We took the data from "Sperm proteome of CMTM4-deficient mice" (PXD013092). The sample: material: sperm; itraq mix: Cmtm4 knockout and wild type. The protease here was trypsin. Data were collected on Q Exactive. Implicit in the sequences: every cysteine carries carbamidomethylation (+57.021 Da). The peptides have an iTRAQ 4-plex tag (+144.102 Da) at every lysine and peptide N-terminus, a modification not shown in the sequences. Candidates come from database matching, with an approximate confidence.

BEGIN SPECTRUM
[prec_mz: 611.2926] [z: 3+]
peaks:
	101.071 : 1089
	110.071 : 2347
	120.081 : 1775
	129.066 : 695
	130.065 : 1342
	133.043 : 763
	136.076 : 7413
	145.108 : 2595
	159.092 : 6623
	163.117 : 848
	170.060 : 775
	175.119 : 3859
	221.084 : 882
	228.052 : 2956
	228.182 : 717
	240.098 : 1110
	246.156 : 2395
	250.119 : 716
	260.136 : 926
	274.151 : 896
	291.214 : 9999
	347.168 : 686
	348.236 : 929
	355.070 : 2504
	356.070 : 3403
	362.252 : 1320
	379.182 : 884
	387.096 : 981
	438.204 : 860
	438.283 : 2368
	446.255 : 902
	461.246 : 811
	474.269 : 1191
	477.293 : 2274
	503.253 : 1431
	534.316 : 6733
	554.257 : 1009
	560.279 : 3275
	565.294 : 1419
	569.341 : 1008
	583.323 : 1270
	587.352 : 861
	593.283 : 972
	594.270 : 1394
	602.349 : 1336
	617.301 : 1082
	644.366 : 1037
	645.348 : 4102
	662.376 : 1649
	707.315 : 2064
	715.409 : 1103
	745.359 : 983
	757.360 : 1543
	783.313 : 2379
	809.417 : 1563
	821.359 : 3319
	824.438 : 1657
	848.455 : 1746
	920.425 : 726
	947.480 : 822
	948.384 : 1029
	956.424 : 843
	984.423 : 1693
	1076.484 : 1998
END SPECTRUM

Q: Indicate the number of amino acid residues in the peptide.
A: Residues: 12.

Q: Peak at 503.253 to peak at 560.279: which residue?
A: Gap 57.026: glycine (G), residue mass 57.021.

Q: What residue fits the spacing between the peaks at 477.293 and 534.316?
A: The gap amounts to 57.023; the matching residue is glycine (G) at residue mass 57.021.

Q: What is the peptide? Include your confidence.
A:
- ETQGM(+15.99)NYWQGWK | 0.99

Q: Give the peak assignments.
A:
m/z 291.214: y1
m/z 477.293: y2
m/z 534.316: y3
m/z 662.376: y4
m/z 848.455: y5
m/z 274.151: b1
m/z 503.253: b3
m/z 560.279: b4
m/z 707.315: b5
m/z 821.359: b6
m/z 984.423: b7
m/z 644.366: y4-H2O
m/z 645.348: y4-NH3
m/z 757.360: b6-CH4SO
m/z 920.425: b7-CH4SO
m/z 246.156: a1
m/z 956.424: a7
m/z 101.071: Q immonium
m/z 136.076: Y immonium
m/z 159.092: W immonium
m/z 145.108: cleaved tag

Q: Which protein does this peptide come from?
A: Lysozyme-like protein 1 (Lyzl1, Q9CPX3), residues 119 to 130.

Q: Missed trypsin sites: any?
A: Missed cleavages: none.